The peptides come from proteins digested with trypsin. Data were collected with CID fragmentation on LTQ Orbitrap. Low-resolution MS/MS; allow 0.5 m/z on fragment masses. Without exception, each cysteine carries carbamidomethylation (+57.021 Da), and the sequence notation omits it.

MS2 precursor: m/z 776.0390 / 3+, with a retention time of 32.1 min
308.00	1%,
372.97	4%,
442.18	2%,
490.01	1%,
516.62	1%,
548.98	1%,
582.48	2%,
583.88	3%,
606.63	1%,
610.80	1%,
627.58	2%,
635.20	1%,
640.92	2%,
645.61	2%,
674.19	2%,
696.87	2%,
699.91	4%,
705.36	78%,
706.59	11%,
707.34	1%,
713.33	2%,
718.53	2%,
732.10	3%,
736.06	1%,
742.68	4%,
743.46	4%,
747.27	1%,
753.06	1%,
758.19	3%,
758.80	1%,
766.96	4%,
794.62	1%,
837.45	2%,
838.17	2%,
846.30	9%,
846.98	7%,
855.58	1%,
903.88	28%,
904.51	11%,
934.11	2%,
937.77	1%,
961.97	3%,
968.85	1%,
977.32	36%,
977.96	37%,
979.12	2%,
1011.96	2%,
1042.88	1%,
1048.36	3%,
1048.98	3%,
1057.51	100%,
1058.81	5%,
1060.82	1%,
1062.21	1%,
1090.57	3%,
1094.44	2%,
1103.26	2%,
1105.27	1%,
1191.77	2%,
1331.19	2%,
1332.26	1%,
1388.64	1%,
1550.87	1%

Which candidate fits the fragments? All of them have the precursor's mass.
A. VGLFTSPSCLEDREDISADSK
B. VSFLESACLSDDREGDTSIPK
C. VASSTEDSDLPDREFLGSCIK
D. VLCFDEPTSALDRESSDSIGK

D, peptide VLCFDEPTSALDRESSDSIGK. Count the b and y ions that match: 5 for A, 3 for B, 1 for C and 14 for D.

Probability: 99%
Assignments: 1057.51 -> y(19)++; 705.36 -> y(19)+++; 977.32 -> y(18)++; 904.51 -> b(16)++; 846.30 -> y(16)++; 742.68 -> y(20)+++; 372.97 -> b(3); 1048.36 -> y(19)-H2O++; 1048.98 -> b(9); 1090.57 -> b(20)++